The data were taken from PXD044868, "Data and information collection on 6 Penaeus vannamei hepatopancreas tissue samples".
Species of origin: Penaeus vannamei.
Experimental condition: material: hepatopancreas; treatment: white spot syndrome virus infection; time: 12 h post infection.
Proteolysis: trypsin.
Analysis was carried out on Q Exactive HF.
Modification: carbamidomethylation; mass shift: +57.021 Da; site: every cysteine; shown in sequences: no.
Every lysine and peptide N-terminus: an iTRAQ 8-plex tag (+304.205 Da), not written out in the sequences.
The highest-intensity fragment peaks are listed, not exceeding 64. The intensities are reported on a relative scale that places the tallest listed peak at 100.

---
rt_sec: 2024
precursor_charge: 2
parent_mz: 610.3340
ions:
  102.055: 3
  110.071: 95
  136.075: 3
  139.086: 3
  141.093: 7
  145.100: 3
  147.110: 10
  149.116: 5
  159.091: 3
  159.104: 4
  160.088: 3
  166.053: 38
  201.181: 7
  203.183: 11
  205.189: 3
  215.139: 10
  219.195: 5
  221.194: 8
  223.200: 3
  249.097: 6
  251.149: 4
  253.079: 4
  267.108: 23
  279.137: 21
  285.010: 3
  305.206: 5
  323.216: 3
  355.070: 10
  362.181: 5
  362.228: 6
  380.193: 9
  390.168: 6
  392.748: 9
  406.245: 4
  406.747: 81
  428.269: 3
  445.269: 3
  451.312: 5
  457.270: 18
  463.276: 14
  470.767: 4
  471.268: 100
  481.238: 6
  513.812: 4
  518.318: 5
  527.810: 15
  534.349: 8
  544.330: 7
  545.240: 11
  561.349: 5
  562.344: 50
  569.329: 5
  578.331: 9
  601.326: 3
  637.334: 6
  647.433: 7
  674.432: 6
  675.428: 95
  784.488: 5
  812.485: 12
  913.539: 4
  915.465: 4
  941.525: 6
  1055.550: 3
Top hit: GTVIHELM[+15.9949] - 99%
Molecular formula: C46[13C]7H90N13[15N]O16S
Calculated monoisotopic mass: 1218.6585 Da
Error: -4.2 ppm
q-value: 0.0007
Matched peaks:
- 102.055: Imm-E
- 110.071: Imm-H
- 166.053: y1
- 215.139: y2-CH4SO
- 249.097: internal-HE-H2O
- 251.149: internal-IH
- 267.108: internal-HE
- 279.137: y2
- 362.181: internal-IHE-H2O
- 362.228: b1
- 380.193: internal-IHE
- 390.168: y3-H2O
- 406.747: b5++
- 445.269: b2-H2O
- 463.276: b2
- 471.268: b6++
- 481.238: y4-CH4SO
- 527.810: b7++
- 534.349: a3
- 544.330: b3-H2O
- 545.240: y4
- 562.344: b3
- 578.331: parent-CH4SO++
- 601.326: parent-H2O++
- 647.433: a4
- 675.428: b4
- 784.488: a5
- 812.485: b5
- 913.539: a6
- 941.525: b6